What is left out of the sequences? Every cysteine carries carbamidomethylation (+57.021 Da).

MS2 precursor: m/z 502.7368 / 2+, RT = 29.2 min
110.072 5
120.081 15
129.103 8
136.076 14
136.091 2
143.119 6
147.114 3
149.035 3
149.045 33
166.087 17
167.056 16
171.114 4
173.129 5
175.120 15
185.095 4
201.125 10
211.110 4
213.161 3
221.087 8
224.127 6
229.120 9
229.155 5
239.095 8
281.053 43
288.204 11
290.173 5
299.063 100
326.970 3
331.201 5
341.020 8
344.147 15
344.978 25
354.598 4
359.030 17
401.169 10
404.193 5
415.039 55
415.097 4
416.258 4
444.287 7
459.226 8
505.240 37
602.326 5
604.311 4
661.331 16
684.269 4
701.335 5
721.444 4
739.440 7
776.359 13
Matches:
- (fo)-SLDGVTNDR, probability 80%
- S(fo)LDGVTNDR, probability 5%
The fragments leave the site open.
Species: Homo sapiens
Observed mass: 1003.459 Da
Peak annotations (best match):
- y1, 175.12
- y3, 404.19
- y4, 505.24
- y5, 604.31
- y6, 661.33
- y7, 776.36
- b2, 229.12
- b3, 344.15
- b4, 401.17
- b2-18, 211.11
- a2, 201.13

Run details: Sample: Homo sapiens. Recorded for this sample: strain: RPMI8226; material: myeloma cell line immunoprecipitate; genotype: transfected with HA-EZH2 plasmid; treatment: anti-HA immunoprecipitation (bait HA-EZH2); extract: anti-HA immunoprecipitate, SDS-PAGE gel band, trypsin digest. Proteolysis: trypsin. Data were collected with HCD fragmentation on LTQ Orbitrap.